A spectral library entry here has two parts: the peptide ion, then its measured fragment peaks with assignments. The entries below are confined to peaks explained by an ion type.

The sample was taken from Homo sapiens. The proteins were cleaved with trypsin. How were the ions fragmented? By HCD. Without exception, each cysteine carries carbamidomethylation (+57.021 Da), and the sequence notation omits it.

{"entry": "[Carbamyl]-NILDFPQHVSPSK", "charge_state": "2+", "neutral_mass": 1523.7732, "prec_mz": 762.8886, "mass_to_charge": [120.080,129.102,130.086,147.112,158.055,185.092,199.180,226.117,227.175,234.144,243.145,271.139,331.196,342.201,363.177,367.196,384.224,418.227,440.234,462.246,482.224,499.245,510.246,513.767,517.297,549.276,627.821,628.321,654.356,684.369,754.377,782.411,861.444,879.464,1026.534,1107.556,1123.550,1124.530,1141.556,1194.582,1254.641], "intensity": [28.8,20.8,13.4,21.5,90.9,6.9,8.3,27.3,10.6,10.2,31.2,100.0,29.8,16.0,9.1,15.4,17.2,33.2,9.9,11.0,7.0,16.3,6.5,13.6,9.6,15.1,9.3,10.3,19.6,8.5,7.7,6.9,7.5,89.8,44.0,8.2,6.8,7.9,71.9,6.4,37.0], "assignment": ["imm F","y1-H2O","y1-NH3","y1","b1","internal SP","internal IL-CO","internal PQ","internal IL","y2","a2","b2","y3","internal ILD","internal PQH","b3-NH3","b3","y4","y8 2+","internal PQHV","b4-NH3","b4","internal FPQH","y9 2+","y5","internal PQHVS","y11 2+","y11 2+ isotope","y6","y12 2+","precursor-NH3 2+","y7","y8-H2O","y8","y9","b9","y10-H2O","y10-NH3","y10","b10","y11"]}
Match probability: 99%